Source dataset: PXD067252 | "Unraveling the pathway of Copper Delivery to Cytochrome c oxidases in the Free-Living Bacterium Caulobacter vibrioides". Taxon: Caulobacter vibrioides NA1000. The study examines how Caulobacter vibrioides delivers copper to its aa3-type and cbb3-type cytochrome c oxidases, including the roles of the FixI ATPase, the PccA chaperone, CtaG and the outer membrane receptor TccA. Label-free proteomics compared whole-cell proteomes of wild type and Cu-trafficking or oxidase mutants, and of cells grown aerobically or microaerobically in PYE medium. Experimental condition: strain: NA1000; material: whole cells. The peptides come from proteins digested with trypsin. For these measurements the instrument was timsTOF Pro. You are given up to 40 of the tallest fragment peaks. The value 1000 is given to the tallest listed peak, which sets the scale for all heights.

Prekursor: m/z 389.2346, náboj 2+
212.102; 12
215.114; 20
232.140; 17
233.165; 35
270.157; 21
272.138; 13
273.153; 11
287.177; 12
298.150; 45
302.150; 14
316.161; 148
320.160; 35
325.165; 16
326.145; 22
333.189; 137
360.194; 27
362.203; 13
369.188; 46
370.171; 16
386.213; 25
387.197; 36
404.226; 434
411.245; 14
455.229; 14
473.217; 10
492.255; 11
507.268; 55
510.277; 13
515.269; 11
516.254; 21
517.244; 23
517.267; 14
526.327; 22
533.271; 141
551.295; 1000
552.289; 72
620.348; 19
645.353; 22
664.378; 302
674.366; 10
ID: LLFATGR [0.99]
Modifications: none
Formula: C36H60N10O9
Share of listed intensity explained: 74%
Bond coverage: 5 of 6
Protein: Methylglutaconyl-CoA hydratase (CCNA_02251, A0A0H3CA75)
Measured neutral mass: 776.455 Da
Order taken from the database: G6-R7
Annotated peaks: 215.114 y2-NH3+ | 232.140 y2+ | 302.150 int FAT-H2O | 316.161 y3-NH3+ | 320.160 int FAT | 333.189 y3+ | 386.213 y4-H2O+ | 387.197 y4-NH3+ | 404.226 y4+ | 551.295 y5+ | 664.378 y6+